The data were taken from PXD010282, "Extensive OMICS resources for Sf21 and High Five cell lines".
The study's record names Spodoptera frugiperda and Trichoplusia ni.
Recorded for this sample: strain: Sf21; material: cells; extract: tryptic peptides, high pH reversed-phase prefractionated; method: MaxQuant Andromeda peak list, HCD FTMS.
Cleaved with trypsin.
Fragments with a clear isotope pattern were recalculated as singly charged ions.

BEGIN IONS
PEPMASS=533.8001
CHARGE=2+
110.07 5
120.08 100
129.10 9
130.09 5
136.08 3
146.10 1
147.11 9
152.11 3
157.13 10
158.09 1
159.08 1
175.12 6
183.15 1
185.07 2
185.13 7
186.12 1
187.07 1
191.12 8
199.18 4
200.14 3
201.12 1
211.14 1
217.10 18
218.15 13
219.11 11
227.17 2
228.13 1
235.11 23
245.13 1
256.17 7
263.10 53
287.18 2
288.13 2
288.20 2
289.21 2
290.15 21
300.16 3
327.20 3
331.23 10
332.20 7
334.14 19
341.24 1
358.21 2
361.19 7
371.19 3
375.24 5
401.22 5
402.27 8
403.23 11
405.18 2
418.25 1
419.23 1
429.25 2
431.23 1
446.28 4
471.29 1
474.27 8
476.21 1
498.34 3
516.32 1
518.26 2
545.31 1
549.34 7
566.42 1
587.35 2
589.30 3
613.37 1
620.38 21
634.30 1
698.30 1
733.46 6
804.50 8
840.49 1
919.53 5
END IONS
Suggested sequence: FDAIAFALAK - 0.99
Modified residues: none | Chemical formula: C52H79N11O13 | Theoretical neutral mass: 1065.5859 Da | Intensity explained: 77% | Bond coverage: 9 of 9 | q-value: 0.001 | Neutral mass: 1065.586 Da | Order not shown by the fragments: none
Assigned peaks: {"120.08": "imm F", "263.10": "b2", "235.11": "a2", "290.15": "internal AFA", "620.38": "y6", "334.14": "b3", "218.15": "y2", "403.23": "internal AIAF", "219.11": "internal AF", "157.13": "internal AI-CO", "331.23": "y3", "147.11": "y1", "129.10": "y1-H2O", "191.12": "internal AF-CO", "804.50": "y8", "402.27": "y4", "185.13": "internal AI", "549.34": "y5", "332.20": "internal IAF", "256.17": "internal AIA", "733.46": "y7", "130.09": "y1-NH3", "919.53": "y9", "300.16": "internal DAI", "200.14": "y2-H2O", "371.19": "internal DAIA", "518.26": "b5", "187.07": "internal DA", "201.12": "y2-NH3", "159.08": "internal DA-CO"}